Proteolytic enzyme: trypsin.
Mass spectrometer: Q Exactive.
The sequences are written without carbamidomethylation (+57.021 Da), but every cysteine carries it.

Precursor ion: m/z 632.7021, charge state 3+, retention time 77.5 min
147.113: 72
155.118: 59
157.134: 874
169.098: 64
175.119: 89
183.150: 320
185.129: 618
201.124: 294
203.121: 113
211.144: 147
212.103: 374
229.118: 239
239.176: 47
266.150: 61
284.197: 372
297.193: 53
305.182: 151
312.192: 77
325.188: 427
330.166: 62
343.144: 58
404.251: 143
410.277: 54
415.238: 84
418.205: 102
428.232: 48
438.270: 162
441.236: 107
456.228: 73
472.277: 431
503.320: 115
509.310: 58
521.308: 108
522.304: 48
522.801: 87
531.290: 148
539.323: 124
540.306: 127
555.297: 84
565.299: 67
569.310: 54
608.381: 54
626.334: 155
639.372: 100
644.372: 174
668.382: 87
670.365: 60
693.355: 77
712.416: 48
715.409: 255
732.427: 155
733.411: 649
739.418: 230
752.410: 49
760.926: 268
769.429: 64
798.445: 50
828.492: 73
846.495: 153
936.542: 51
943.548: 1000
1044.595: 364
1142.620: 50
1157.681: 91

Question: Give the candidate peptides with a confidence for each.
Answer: AIVMPNLLTPITEVVSAK
Assignment confidence: 0.99
Lower-ranked matches: n/a

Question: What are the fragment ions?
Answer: 943.548 is y(9), 157.134 is a(2), 733.411 is y(7), 185.129 is b(2), 472.277 is y(9)^2, 325.188 is PNL internal, 212.103 is PN internal, 284.197 is b(3), 1044.595 is y(10), 183.150 is PI-CO internal, 201.124 is y(2)-NH3, 229.118 is EV internal, 739.418 is b(7), 438.270 is PNLL internal, 626.334 is b(6), 732.427 is y(14)-H2O^2, 846.495 is y(8), 305.182 is y(3), 211.144 is PI internal, 404.251 is y(4), 540.306 is PITEV internal, 539.323 is PNLLT internal, 503.320 is y(5), 441.236 is PITE internal, 639.372 is PITEVV internal, 1157.681 is y(11), 522.801 is y(10)^2, 415.238 is b(4), 312.192 is LTP internal, 456.228 is MPNL internal, 147.113 is y(1), 330.166 is TEV internal, 343.144 is MPN internal, 798.445 is y(15)-NH3^2

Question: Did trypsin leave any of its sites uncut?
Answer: It has none.

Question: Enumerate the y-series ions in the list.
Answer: y1, y3, y4, y5, y7, y8, y9, y10 and y11.